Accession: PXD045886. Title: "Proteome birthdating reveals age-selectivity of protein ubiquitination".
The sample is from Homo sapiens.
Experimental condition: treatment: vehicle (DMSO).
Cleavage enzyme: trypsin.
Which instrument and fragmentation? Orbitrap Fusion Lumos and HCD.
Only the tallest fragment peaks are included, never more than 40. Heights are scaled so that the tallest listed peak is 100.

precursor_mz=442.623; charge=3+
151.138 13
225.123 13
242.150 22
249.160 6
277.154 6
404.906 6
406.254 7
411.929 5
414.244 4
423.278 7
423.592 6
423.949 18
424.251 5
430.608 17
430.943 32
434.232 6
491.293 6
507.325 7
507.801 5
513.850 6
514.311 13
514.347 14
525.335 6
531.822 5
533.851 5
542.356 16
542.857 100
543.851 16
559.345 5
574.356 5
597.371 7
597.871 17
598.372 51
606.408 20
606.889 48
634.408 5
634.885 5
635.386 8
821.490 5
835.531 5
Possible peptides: none found